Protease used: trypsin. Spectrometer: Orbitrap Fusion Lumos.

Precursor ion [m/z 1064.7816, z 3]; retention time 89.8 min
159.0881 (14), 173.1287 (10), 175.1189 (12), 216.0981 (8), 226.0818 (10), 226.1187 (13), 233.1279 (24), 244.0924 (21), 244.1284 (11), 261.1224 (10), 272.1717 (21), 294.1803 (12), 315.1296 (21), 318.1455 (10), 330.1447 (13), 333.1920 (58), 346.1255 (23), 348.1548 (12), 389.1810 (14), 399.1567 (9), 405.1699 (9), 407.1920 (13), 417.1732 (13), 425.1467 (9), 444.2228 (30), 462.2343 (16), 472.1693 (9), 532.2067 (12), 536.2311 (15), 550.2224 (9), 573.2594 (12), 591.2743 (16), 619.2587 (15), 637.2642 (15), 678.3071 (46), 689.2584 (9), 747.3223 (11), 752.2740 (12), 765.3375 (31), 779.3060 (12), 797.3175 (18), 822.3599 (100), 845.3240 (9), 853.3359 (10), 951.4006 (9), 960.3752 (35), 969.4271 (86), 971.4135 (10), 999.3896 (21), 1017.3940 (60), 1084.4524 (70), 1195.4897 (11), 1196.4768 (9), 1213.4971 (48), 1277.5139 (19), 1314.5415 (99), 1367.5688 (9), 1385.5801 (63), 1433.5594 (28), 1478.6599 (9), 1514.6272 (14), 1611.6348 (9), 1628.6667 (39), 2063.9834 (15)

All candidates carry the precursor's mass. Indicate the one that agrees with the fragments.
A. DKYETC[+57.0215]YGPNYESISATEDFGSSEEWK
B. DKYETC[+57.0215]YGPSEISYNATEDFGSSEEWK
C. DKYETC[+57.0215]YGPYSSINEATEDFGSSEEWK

C
Matched b and y fragment ions: 18 for A, 18 for B and 21 for C.

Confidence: almost certain
Ions assigned: int(NE-CO) at 216.0981, int(NE-H2O) at 226.0818, b2-H2O at 226.1187, int(PY-CO) at 233.1279, int(NE) at 244.0924, b2 at 244.1284, int(PY) at 261.1224, int(NEA) at 315.1296, int(YGP) at 318.1455, int(PYS-H2O) at 330.1447, y2 at 333.1920, int(TED) at 346.1255, int(PYS) at 348.1548, b3-H2O at 389.1810, b6^2 at 399.1567, b3 at 407.1920, int(TC[+57.0215]Y) at 425.1467, y3-H2O at 444.2228, y3 at 462.2343, b4 at 536.2311, y4-H2O at 573.2594, y4 at 591.2743, y5 at 678.3071, y6-H2O at 747.3223, y6 at 765.3375, b6-H2O at 779.3060, b6 at 797.3175, y7 at 822.3599, b7 at 960.3752, y8 at 969.4271, b8-H2O at 999.3896, b8 at 1017.3940, y9 at 1084.4524, y10-H2O at 1195.4897, y10-NH3 at 1196.4768, y10 at 1213.4971, b10 at 1277.5139, y11 at 1314.5415, y12-H2O at 1367.5688, y12 at 1385.5801, b12-H2O at 1433.5594, y13 at 1514.6272, y14-NH3 at 1611.6348, y14 at 1628.6667